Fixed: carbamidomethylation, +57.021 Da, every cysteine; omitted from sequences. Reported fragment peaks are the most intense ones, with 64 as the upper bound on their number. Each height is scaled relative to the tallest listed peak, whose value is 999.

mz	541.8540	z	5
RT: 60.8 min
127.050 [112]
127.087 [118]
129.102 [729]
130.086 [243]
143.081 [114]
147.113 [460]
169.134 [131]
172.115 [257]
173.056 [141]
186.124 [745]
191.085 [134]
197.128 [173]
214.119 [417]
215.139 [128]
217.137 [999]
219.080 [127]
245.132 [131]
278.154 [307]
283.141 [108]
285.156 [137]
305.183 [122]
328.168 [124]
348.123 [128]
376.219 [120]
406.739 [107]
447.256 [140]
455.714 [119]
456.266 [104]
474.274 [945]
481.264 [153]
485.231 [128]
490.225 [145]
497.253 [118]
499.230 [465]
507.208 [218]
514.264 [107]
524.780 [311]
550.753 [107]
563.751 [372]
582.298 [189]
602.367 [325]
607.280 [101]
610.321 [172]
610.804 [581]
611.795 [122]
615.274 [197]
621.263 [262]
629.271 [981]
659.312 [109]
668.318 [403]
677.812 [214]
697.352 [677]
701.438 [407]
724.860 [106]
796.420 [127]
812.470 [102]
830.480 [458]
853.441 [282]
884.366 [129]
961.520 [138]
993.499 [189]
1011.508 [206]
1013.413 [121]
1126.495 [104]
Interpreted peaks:
m/z 147.113: y1
m/z 278.154: y2
m/z 474.274: y4
m/z 602.367: y5
m/z 701.438: y6
m/z 830.480: y7
m/z 961.520: y8
m/z 481.264: y8^2
m/z 524.780: y9^2
m/z 582.298: y10^2
m/z 610.804: y11^2
m/z 668.318: y12^2
m/z 724.860: y13^2
m/z 245.132: b2
m/z 455.714: b7^2
m/z 499.230: b8^2
m/z 629.271: b10^2
m/z 129.102: y1-18
m/z 130.086: y1-17
m/z 456.266: y4-18
m/z 812.470: y7-18
m/z 406.739: y7-18^2
m/z 659.312: y12-18^2
m/z 490.225: b8-18^2
m/z 217.137: a2
m/z 169.134: internal PV-28
m/z 173.056: internal N(deam)G
m/z 191.085: internal SM-28
m/z 197.128: internal PV
m/z 219.080: internal SM
m/z 328.168: internal PVM
m/z 348.123: internal SME
Suggested sequence: MIENERHSMELN(deam)GDSMEVKPVMK (prob. 98%)
Formula: C111H185N31O39S4 | Monoisotopic mass: 2704.2329 Da | Precursor error: +0.3 ppm | Intensity explained: 61% | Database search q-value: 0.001 | Stretches of unproven order: M1-I2, E3-H7, M9-E10, P20-V21

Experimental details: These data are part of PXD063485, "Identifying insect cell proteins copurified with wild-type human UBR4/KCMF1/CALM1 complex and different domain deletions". Sample origin: Trichoplusia ni. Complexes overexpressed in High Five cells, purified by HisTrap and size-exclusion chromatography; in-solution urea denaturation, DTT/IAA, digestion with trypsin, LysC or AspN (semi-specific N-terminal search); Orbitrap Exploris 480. Sample conditions: strain: High Five cells; material: purified recombinant human UBR4/KCMF1/CALM1 complex with copurified insect proteins; extract: HisTrap affinity and size-exclusion purification. For digestion, trypsin was used. The peptide ions were fragmented by HCD; the mass spectrometer was Orbitrap Exploris 480.